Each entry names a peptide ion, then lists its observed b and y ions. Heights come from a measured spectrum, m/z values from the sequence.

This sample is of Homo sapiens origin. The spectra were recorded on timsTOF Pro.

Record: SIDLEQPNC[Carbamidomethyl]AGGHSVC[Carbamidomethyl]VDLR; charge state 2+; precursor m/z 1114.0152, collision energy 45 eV
• 288.203 100 y2
• 558.277 65 b5
• 1128.499 36 b10
• 1541.695 93 y14
• 1565.701 44 b15

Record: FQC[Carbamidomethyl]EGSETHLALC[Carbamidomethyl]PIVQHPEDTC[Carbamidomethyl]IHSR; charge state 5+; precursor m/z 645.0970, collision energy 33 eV
• 262.151 29 y2
• 276.134 38 b2
• 399.210 94 y3
• 436.165 51 b3
• 512.294 37 y4
• 557.751 92 y9^2
• 565.208 22 b4
• 595.251 46 b10^2
• 626.280 100 y10^2
• 630.769 84 b11^2
• 672.325 21 y5
• 739.844 45 y12^2
• 767.327 62 b13^2
• 773.372 29 y6
• 796.386 65 y13^2
• 844.912 39 y14^2
• 888.399 35 y7
• 981.470 75 y16^2
• 1016.988 33 y17^2
• 1017.442 48 y8
• 1114.495 25 y9
• 1167.536 5 b20^2
• 1251.553 29 y10
• 1260.531 42 b11
• 1688.817 32 y14

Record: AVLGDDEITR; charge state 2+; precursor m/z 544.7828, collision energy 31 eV
• 518.293 27 y4
• 633.320 11 y5
• 748.347 28 y6
• 805.369 100 y7
• 918.453 50 y8

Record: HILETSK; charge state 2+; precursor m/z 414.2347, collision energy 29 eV
• 251.150 70 b2
• 335.193 54 y3
• 364.234 93 b3
• 464.235 86 y4
• 493.277 47 b4
• 577.319 100 y5
• 690.403 79 y6